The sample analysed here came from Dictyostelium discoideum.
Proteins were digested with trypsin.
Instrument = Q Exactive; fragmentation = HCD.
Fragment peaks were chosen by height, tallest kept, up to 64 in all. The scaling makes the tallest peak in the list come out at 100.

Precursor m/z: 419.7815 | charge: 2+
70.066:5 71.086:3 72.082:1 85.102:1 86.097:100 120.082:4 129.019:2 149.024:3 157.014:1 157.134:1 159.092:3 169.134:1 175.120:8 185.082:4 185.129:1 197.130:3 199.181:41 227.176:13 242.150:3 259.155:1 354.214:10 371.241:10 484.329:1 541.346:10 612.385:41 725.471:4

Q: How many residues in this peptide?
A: 8 residues in total.

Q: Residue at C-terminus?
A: The residue is arginine (R).

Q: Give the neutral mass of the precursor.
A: Mass (neutral) 837.548 Da, computed as (m/z − 1.00728) × 2.

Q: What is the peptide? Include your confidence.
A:
* LLAGLPVR	near certain, 99%

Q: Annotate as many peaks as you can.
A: 175.120 -> y1 | 371.241 -> y3 | 484.329 -> y4 | 541.346 -> y5 | 612.385 -> y6 | 725.471 -> y7 | 227.176 -> b2 | 354.214 -> y3-NH3 | 199.181 -> a2 | 157.134 -> int LA-CO | 169.134 -> int PV-CO | 185.129 -> int LA | 197.130 -> int PV | 242.150 -> int LAG | 70.066 -> imm P | 72.082 -> imm V | 86.097 -> imm L/I